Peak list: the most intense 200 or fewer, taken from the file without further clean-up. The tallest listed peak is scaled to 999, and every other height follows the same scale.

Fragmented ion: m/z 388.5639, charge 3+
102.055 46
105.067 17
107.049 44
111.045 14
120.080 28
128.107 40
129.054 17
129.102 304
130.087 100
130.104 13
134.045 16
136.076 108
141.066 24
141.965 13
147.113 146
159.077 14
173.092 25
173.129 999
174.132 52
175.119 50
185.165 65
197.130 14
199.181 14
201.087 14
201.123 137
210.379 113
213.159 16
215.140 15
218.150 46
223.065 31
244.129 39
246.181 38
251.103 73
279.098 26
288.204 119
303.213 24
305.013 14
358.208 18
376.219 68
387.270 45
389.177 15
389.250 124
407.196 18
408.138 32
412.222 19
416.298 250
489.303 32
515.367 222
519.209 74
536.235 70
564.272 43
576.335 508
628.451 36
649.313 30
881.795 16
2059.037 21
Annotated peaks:
147.113: y1
303.213: y2
416.298: y3
515.367: y4
628.451: y5
244.129: b2
407.196: b3
536.235: b4
649.313: b5
129.102: y1-H2O
130.087: y1-NH3
519.209: b4-NH3
408.138: DYE internal
102.055: imm. E
136.076: imm. Y
130.104: y1-H2O iso1
Putative IDs:
- KDYEIVLRK 99%
Mods: none
Chemical formula: C53H90N14O15
Calculated mass: 1162.6710 Da
Precursor mass error: -1.0 ppm
Protein match: Septum site-determining protein DivIVA (divIVA, P71021)
Location: 34-42
Organism: Bacillus subtilis
Measured neutral mass: 1162.670 Da
Order not fixed by the main ion series: K1-D2

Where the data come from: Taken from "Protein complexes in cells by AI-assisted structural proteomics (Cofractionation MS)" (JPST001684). Sample: Bacillus subtilis subsp. subtilis str. 168. Sample details: strain: 168. The proteins were cleaved with trypsin. For these measurements the instrument was Q Exactive.